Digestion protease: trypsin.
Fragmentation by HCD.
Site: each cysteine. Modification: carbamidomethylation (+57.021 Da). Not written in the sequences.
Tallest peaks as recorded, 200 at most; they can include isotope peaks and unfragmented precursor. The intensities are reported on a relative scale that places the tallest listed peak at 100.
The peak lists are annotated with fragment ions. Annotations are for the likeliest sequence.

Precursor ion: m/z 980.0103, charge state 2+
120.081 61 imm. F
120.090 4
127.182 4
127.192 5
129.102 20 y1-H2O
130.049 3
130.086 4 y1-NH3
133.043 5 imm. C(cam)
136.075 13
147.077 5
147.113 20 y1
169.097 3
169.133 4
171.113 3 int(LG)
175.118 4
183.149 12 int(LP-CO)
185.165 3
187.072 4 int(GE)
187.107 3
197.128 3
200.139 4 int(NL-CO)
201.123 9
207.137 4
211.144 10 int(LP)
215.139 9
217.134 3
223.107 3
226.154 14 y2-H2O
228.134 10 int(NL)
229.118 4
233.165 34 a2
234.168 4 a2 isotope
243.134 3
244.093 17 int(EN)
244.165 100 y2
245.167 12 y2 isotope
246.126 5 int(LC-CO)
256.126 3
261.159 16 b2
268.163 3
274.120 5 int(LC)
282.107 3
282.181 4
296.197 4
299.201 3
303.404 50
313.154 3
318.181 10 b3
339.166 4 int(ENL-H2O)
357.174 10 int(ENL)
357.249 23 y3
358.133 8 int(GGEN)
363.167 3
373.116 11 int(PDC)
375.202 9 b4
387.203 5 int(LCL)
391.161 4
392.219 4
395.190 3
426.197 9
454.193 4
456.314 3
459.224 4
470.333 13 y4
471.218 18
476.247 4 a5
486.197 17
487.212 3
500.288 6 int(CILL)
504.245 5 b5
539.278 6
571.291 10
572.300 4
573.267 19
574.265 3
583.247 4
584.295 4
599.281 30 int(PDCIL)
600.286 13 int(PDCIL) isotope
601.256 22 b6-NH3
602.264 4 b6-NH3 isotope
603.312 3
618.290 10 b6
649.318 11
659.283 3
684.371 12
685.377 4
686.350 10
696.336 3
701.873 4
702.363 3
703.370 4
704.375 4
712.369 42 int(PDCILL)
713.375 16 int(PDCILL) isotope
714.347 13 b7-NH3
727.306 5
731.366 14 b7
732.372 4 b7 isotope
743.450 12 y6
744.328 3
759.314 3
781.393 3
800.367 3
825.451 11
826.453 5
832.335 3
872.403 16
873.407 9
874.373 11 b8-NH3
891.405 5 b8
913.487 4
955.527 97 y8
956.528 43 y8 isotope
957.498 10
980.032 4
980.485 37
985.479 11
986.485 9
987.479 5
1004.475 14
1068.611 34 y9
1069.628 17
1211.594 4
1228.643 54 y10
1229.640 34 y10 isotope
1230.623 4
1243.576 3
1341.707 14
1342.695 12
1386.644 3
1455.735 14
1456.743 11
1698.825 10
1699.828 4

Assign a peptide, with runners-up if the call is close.
FLGGENLCLPDCILLPK (0.99)